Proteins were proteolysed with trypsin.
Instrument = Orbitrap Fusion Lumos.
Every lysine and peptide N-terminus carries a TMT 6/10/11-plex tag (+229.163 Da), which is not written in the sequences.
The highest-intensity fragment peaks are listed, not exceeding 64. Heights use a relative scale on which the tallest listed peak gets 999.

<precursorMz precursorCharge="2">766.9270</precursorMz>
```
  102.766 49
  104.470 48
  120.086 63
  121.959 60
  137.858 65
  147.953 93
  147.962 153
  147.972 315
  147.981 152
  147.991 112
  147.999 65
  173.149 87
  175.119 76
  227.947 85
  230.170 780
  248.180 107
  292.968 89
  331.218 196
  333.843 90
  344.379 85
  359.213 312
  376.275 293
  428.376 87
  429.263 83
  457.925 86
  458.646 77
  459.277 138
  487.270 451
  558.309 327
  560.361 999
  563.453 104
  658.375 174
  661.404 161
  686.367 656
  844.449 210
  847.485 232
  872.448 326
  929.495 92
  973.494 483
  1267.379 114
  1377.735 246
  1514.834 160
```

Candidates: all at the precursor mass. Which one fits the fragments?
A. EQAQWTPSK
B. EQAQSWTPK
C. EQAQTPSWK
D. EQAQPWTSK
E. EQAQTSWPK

Answer: A

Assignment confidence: firm
Peak assignments: {"230.170": "intact tag", "331.218": "a1", "359.213": "b1", "376.275": "y1", "459.277": "a2", "487.270": "b2", "558.309": "b3", "560.361": "y3", "658.375": "a4", "661.404": "y4", "686.367": "b4", "844.449": "a5", "847.485": "y5", "872.448": "b5", "973.494": "b6"}